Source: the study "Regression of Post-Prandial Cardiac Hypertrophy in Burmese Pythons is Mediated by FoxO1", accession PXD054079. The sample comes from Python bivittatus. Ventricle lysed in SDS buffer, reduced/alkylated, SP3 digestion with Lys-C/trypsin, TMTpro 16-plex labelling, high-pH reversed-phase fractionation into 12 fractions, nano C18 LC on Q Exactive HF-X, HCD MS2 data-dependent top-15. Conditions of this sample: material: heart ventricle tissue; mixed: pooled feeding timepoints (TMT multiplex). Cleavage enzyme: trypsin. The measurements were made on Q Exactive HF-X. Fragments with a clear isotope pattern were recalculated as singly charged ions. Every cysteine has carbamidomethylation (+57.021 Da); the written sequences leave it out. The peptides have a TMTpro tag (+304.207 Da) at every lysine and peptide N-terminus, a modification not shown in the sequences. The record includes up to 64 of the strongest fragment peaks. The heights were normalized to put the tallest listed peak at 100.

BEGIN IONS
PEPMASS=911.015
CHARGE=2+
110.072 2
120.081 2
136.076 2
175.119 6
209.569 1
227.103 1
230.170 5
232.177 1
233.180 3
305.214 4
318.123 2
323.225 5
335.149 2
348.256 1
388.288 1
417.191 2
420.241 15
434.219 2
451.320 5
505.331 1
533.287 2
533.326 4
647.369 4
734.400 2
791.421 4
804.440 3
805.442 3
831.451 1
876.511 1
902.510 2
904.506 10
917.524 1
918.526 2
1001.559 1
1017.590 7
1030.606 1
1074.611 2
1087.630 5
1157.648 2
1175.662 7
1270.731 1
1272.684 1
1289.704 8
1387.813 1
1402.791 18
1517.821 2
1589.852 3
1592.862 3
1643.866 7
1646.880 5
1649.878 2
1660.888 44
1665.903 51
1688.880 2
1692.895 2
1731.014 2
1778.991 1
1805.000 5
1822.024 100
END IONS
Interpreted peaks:
175.119 y1+
305.214 cleaved tag
318.123 y2-NH3+
335.149 y2+
417.191 y3-NH3+
420.241 b1+
434.219 y3+
505.331 a2+
533.287 y4+
533.326 b2+
647.369 b3+
734.400 b4+
791.421 b5+
804.440 y7+
876.511 a6+
902.510 prec-NH3++
904.506 b6+
917.524 y8+
1017.590 b7+
1030.606 y9+
1074.611 b8+
1087.630 y10+
1157.648 b9-H2O+
1175.662 b9+
1270.731 b10-H2O+
1387.813 b11+
Candidate: DINSGLIGTLVVCR, 99%
Mods: only the fixed ones; Theoretical neutral mass: 1820.0151 Da; Matched intensity: 24%; Taxon: Python bivittatus; Measured neutral mass: 1820.015 Da; Order taken from the database: none